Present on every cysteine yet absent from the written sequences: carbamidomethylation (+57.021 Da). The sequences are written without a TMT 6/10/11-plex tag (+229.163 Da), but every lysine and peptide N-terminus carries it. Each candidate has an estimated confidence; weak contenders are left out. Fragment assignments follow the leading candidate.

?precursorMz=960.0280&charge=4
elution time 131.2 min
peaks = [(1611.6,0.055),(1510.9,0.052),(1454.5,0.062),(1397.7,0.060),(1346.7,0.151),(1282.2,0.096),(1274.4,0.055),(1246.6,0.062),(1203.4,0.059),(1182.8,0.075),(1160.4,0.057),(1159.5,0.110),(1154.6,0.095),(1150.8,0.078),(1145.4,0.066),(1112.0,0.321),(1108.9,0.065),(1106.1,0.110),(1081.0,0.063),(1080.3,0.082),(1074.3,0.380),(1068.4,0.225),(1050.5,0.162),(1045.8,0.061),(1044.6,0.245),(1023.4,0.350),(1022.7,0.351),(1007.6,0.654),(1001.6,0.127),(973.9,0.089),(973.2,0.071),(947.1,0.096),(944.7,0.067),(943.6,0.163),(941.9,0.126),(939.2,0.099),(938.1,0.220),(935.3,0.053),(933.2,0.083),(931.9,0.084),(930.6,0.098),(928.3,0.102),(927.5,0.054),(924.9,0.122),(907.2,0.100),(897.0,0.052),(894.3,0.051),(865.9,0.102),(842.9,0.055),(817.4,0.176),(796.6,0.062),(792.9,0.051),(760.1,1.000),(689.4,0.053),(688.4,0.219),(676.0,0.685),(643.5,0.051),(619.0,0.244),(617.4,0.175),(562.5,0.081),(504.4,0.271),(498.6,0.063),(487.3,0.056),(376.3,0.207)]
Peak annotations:
  376.3 y1
  487.3 y2-NH3
  504.4 y2
  562.5 b6++
  617.4 y3
  619.0 b7++
  676.0 b8++
  688.4 y4
  689.4 y4 isotope
  760.1 b10++
  817.4 y5
  865.9 b12++
  897.0 y15++
  930.6 y6
  938.1 b14++ or y16-NH3++
  1023.4 b16++
  1044.6 y7
  1045.8 y7 isotope
  1112.0 y20++
  1159.5 b19++
  1203.4 b20++
  1246.6 b21++
  1282.2 b22++
  1346.7 b23++
  1454.5 b25++
  1510.9 b26++
Proposed sequence: KPTPIQLNPAPDGSAVN[Deamidated]GTSSAETNLEALQK (0.75)
Neutral mass: 3836.083 Da

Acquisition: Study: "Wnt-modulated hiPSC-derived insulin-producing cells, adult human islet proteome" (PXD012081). Source species: Homo sapiens. Sample details: run type: fraction series; material: hiPSC-derived pancreatic endocrine cells and adult pancreatic islets (mixed in TMT pool); extract: basic pH reversed-phase peptide fraction. Cleavage enzyme: trypsin. Acquisition: CID on Orbitrap Fusion. Fragment m/z values are accurate only to about 0.5.